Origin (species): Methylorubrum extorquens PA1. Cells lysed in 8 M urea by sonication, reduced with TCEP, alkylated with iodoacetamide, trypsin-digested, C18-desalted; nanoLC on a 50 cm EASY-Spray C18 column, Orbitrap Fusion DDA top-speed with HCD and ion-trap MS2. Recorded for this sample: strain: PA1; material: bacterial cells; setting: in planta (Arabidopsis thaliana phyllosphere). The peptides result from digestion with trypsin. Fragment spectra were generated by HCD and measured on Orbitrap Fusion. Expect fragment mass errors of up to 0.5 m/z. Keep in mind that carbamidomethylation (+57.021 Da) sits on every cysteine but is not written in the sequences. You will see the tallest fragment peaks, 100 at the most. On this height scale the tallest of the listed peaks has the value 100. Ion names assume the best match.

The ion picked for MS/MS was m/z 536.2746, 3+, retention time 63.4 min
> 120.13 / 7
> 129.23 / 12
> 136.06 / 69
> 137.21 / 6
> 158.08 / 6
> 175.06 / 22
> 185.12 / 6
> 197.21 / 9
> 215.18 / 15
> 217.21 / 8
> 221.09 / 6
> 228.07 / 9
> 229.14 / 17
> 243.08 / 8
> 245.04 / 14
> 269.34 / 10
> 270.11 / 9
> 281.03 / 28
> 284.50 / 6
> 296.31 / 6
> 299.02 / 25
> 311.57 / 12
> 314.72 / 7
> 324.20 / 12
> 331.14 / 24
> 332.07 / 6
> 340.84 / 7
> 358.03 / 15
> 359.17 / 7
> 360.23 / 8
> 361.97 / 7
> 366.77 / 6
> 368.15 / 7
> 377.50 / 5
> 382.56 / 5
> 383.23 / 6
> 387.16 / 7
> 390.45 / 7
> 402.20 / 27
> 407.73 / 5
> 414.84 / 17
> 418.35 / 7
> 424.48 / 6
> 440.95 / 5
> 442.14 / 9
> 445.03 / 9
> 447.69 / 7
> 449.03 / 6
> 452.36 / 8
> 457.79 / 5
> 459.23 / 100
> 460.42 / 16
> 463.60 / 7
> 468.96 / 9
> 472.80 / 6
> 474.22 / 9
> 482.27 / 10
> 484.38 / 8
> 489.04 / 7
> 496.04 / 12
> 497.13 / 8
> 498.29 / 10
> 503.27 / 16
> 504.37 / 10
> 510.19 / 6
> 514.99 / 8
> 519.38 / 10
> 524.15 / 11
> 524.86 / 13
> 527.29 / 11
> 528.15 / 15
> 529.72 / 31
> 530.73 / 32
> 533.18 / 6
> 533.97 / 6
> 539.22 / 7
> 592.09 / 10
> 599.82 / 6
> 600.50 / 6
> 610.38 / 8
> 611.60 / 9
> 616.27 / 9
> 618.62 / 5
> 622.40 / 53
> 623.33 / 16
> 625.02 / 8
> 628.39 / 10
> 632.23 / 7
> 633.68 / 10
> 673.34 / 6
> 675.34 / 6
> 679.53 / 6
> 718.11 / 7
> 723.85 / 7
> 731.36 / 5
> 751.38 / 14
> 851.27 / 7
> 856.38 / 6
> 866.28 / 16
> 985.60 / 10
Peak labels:
- 136.06: Y immonium
- 158.08: y1-NH3
- 175.06: y1
- 215.18: a2
- 243.08: b2
- 324.20: b3-H2O
- 331.14: y3
- 402.20: y4
- 459.23: y5
- 460.42: y5 M+1
- 539.22: b5-H2O
- 622.40: y6
- 623.33: y6 M+1
- 628.39: b6
- 751.38: y7
- 856.38: b8
- 866.28: y8
Candidates:
1) EIVQSALDEYGAGVR, probability 99%
Molecular formula: C69H111N19O25
Monoisotopic mass: 1605.7999 Da
Error: +1.3 ppm
Observed mass: 1605.802 Da
Order taken from the database: E1-I2, V3-A6, G13-V14